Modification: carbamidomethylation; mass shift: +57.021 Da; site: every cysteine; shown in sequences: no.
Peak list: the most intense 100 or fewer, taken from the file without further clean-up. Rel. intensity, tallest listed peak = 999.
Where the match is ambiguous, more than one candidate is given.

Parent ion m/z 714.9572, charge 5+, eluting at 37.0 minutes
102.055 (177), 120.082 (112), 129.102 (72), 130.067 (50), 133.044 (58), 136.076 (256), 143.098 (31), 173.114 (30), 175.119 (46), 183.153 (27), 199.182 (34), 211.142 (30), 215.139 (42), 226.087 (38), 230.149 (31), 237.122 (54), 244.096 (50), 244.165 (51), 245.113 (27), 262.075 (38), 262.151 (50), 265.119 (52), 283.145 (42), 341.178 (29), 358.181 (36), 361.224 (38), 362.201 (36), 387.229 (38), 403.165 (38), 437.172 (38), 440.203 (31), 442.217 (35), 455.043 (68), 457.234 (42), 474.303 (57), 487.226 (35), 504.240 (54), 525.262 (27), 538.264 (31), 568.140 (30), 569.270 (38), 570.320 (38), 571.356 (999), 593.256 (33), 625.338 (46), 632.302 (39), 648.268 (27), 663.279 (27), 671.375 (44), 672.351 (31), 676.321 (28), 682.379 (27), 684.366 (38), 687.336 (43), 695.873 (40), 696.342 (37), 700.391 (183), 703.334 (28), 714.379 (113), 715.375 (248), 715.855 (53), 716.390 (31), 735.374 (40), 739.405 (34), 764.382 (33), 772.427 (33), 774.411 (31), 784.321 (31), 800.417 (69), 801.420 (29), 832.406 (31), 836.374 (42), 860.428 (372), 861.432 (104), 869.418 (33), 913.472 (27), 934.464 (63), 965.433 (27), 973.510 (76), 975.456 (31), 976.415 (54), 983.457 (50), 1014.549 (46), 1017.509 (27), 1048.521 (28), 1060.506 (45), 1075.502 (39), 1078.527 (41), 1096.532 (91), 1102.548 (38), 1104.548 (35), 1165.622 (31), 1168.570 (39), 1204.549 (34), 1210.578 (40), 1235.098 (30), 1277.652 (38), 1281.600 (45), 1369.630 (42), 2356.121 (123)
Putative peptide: YTGDGKVDFLNASSETITKQAELEICEPIVSR
P(correct): 0.99
Molecular formula: C154H248N40O55S; Error: -1.8 ppm; Bond coverage: 18 of 31; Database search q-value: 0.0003; Protein match: Agglutinin domain-containing protein (E5676_scaffold266G001170, A0A5A7TF97); Residues: 264-295; Precursor neutral mass: 3569.750 Da; Order not fixed by the main ion series: Y1-T2, G3-D4, G5-D8, S13-Q20, A21-E22
Explained peaks: E immonium 102.055, F immonium 120.082, C(cam) immonium 133.044, Y immonium 136.076, y1 175.119, int PI 211.142, int TI 215.139, int TK 230.149, a2 237.122, y2 262.151, b2 265.119, y3 361.224, int EIC 403.165, b4 437.172, y4 474.303, y5 571.356, b12-H2O++ 632.302, b13-NH3++ 676.321, y6-H2O 682.379, y6 700.391, b7-H2O 703.334, b8 836.374, y7 860.428, y7 13C 861.432, b9-H2O 965.433, y8 973.510, b9 983.457, b20++ 1078.527, b10 1096.532, y9 1102.548, b11 1210.578, b23++ 1235.098, b12 1281.600, b22 2356.121

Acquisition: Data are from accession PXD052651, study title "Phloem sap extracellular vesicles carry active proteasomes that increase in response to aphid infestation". Sample: Cucumis melo var. momordica. Proteins were digested with trypsin. Instrument used: TripleTOF 5600.